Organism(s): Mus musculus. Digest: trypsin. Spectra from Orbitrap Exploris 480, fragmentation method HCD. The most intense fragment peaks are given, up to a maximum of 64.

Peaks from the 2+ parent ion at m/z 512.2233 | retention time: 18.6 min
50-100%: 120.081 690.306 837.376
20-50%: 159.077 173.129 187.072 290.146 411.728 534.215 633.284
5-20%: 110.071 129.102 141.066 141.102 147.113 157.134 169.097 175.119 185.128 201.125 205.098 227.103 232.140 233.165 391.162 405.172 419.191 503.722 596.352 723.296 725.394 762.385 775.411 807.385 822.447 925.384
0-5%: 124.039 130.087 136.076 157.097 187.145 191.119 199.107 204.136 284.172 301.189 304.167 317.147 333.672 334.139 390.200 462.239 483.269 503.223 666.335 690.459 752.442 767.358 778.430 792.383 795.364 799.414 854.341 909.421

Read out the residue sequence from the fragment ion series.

The neutral mass calculated from the precursor m/z 512.2233 and charge 2+ is 1022.432 Da.

Series: y; read from: C-terminus; start: water plus a proton (19.018):
y1 175.119: +156.101 = R
y2 290.146: +115.027 = D
y3 405.172: +115.026 = D
y4 534.215: +129.043 = E
y5 633.284: +99.069 = V
y6 690.306: +57.022 = G
y7 837.376: +147.070 = F
From the final y ion to the full peptide (MH+): 186.06 = a gap (could be W, or A + D, or E + G, in either order)

b series read N-terminus first; origin at a proton (1.007):
b? 187.072: +186.065 = a gap (could be W, or A + D, or E + G, in either order)
b? 334.139: +147.067 = F
b? 391.162: +57.023 = G

Result: [186.065]FGVEDDR, incomplete where a mass is shown.

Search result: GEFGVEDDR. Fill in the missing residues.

186.065 Da is GE, whose residues add up to 186.064.
Peptide mass: 1022.431 Da (calculated).

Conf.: 99%
Peak assignments:
120.081,Imm-F
129.102,int(GV-CO)
157.097,int(GV)
159.077,a2
175.119,y1
187.072,b2
205.098,int(FG)
290.146,y2
304.167,int(FGV)
317.147,y5²⁺
334.139,b3
391.162,b4
405.172,y3
419.191,y7²⁺
503.223,parent-H2O²⁺
503.722,parent-H2O²⁺+i
534.215,y4
633.284,y5
690.306,y6
837.376,y7